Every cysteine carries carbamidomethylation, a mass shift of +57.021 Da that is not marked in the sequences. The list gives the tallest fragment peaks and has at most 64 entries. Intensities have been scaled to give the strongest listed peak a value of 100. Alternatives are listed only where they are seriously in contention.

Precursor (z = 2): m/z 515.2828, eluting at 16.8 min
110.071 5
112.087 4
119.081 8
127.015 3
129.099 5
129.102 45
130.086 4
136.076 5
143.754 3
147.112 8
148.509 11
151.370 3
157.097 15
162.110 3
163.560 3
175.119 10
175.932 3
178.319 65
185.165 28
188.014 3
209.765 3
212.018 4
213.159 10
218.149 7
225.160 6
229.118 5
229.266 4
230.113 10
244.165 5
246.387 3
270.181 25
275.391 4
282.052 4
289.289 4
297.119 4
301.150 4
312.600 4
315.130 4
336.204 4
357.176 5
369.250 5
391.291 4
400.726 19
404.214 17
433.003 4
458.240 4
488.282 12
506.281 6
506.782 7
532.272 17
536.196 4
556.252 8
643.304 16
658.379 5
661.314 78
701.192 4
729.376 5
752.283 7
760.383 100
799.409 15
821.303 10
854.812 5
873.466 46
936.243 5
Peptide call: GVIVEQGEAK
ID confidence: 0.99
Modified residues: none; Chemical formula: C44H76N12O16; Mass error: +0.8 ppm; Intensity explained: 60%; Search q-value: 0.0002; Order not shown by the fragments: G1-V2, G7-E8
Fragment matches:
110.071 5 unknown
112.087 4 unknown
119.081 8 unknown
127.015 3 unknown
129.099 5 unknown
129.102 45 a2
130.086 4 y1-NH3
136.076 5 unknown
143.754 3 unknown
147.112 8 y1
148.509 11 unknown
151.370 3 unknown
157.097 15 b2
162.110 3 unknown
163.560 3 unknown
175.119 10 unknown
175.932 3 unknown
178.319 65 unknown
185.165 28 int VI-CO
188.014 3 unknown
209.765 3 unknown
212.018 4 unknown
213.159 10 int VI
218.149 7 y2
225.160 6 unknown
229.118 5 int VE
229.266 4 unknown
230.113 10 unknown
244.165 5 unknown
246.387 3 unknown
270.181 25 b3
275.391 4 unknown
282.052 4 unknown
289.289 4 unknown
297.119 4 int EQG-H2O
301.150 4 unknown
312.600 4 unknown
315.130 4 int EQG
336.204 4 unknown
357.176 5 int VEQ
369.250 5 b4
391.291 4 unknown
400.726 19 unknown
404.214 17 y4
433.003 4 unknown
458.240 4 unknown
488.282 12 unknown
506.281 6 parent-H2O++
506.782 7 parent-H2O++ isotope
532.272 17 y5
536.196 4 unknown
556.252 8 unknown
643.304 16 y6-H2O
658.379 5 unknown
661.314 78 y6
701.192 4 unknown
729.376 5 unknown
752.283 7 unknown
760.383 100 y7
799.409 15 unknown
821.303 10 unknown
854.812 5 unknown
873.466 46 y8
936.243 5 unknown

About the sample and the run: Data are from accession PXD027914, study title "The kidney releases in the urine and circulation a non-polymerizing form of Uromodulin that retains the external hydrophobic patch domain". Sample conditions: organism: Homo sapiens; method: Orbitrap Fusion Lumos, trypsin digest, EThcD. Enzyme used for proteolysis: trypsin. Fragmented using HCD.